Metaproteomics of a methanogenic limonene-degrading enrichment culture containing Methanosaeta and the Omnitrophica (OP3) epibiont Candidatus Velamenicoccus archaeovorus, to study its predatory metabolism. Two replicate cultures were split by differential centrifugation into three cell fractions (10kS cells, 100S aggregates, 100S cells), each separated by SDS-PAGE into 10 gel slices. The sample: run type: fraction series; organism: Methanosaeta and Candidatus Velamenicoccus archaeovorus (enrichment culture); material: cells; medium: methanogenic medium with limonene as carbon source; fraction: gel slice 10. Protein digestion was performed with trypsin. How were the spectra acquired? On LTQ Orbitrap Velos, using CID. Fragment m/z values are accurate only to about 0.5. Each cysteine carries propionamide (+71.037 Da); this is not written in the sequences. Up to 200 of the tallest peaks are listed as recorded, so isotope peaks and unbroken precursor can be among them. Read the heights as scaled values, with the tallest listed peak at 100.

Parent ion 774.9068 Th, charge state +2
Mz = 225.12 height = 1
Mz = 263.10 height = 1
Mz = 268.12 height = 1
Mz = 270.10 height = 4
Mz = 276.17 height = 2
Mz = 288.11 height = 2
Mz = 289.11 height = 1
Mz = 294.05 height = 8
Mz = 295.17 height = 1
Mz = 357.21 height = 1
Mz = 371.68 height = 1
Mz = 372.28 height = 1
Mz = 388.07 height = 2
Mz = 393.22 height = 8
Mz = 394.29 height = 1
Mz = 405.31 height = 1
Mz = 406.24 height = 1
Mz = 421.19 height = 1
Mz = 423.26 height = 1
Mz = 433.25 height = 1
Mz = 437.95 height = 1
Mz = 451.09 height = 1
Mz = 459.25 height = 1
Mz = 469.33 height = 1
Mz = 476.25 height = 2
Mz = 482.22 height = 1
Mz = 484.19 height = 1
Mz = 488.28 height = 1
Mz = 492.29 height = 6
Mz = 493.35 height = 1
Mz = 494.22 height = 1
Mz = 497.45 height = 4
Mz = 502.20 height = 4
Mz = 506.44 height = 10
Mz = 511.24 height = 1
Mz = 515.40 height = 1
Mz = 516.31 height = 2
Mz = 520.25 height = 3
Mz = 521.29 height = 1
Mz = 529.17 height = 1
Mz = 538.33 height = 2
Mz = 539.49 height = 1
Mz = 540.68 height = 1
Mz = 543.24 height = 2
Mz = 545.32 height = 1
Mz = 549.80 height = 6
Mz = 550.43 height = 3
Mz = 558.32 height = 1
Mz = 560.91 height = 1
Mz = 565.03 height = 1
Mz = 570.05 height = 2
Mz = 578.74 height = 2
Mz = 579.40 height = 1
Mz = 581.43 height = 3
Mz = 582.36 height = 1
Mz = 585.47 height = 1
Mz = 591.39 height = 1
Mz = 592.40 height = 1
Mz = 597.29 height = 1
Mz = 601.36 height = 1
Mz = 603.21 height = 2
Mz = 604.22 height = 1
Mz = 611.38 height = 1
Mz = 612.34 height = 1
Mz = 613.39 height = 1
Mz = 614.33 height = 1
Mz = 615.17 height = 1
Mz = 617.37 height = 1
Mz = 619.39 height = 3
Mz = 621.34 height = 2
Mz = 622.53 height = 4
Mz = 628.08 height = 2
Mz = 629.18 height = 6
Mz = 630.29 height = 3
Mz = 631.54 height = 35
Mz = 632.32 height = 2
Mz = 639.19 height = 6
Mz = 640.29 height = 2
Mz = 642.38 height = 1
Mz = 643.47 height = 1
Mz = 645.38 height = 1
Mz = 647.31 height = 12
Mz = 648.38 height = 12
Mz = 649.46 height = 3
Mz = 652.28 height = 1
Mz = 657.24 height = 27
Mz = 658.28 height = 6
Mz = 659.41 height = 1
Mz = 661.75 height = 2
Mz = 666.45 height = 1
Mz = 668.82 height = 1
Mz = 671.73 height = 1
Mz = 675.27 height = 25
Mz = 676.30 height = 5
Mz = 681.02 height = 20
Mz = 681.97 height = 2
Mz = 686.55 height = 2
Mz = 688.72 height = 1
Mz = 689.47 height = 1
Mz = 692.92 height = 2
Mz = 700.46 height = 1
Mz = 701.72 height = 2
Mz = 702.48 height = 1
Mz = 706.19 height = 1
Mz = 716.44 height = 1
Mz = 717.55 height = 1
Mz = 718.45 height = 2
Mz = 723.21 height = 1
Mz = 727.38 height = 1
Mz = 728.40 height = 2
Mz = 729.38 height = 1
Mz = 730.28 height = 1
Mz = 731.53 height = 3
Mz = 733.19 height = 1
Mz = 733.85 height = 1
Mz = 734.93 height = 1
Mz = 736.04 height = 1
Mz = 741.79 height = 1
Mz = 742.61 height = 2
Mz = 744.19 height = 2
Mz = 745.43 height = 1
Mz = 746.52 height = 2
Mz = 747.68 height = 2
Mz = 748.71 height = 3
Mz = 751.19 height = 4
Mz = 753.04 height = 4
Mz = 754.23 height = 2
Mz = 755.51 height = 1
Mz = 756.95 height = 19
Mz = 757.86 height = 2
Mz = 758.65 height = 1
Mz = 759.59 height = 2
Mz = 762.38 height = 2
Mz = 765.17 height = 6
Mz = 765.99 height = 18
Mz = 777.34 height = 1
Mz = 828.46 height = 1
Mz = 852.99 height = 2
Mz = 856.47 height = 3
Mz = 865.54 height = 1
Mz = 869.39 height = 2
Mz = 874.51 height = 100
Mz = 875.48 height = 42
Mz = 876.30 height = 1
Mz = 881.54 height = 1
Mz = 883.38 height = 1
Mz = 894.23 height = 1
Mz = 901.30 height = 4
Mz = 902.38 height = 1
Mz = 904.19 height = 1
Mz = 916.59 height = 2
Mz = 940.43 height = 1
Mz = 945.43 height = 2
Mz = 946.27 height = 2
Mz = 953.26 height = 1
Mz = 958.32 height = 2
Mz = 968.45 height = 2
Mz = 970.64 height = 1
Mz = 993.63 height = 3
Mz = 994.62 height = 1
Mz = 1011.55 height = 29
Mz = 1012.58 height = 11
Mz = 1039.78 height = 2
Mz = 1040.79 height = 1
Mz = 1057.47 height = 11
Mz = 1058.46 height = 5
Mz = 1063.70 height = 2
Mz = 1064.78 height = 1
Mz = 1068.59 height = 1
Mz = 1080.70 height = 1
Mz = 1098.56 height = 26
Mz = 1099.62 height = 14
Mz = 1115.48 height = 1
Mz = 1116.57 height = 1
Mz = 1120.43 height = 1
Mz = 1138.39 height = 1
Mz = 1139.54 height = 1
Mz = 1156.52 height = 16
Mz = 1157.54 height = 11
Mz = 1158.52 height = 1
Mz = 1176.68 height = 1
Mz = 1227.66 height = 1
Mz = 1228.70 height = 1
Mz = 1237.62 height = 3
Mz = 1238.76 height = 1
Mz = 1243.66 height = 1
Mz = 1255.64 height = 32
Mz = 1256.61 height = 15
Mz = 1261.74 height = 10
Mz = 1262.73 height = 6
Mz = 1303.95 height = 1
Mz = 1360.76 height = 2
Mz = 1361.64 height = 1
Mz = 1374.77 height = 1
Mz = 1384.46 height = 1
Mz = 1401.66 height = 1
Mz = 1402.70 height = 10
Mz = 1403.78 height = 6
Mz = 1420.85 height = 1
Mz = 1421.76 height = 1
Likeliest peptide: STVYSHPEGVVVFK, 0.99
Modifications: none | Elemental formula: C72H109N17O21 | Bond coverage: 11 of 13 | Observed mass: 1547.799 Da
Fragment assignments:
m/z 874.51: y8
m/z 875.48: y8 isotope
m/z 631.54: y11(2+)
m/z 1255.64: b12
m/z 1011.55: y9
m/z 657.24: b6-H2O
m/z 1098.56: y10
m/z 675.27: b6
m/z 681.02: y12(2+)
m/z 765.99: p-H2O(2+)
m/z 1156.52: b11
m/z 1256.61: b12 isotope
m/z 1099.62: y10 isotope
m/z 647.31: a6
m/z 648.38: y6
m/z 1057.47: b10
m/z 1157.54: b11 isotope
m/z 1012.58: y9 isotope
m/z 1402.70: b13
m/z 1261.74: y11
m/z 506.44: y9(2+)
m/z 393.22: y3
m/z 294.05: y2
m/z 492.29: y4
m/z 1262.73: y11 isotope
m/z 1403.78: b13 isotope
m/z 549.80: y10(2+)
m/z 676.30: b6 isotope
m/z 1058.46: b10 isotope
m/z 901.30: b8
m/z 270.10: b3-H2O
m/z 993.63: y9-H2O
m/z 731.53: y13(2+)
m/z 1237.62: b12-H2O
m/z 856.47: y8-H2O
m/z 649.46: y6 isotope
m/z 520.25: b5-H2O
m/z 994.62: y9-H2O isotope
m/z 902.38: b8 isotope
m/z 493.35: y4 isotope
m/z 394.29: y3 isotope
m/z 521.29: b5-H2O isotope
m/z 1238.76: b12-H2O isotope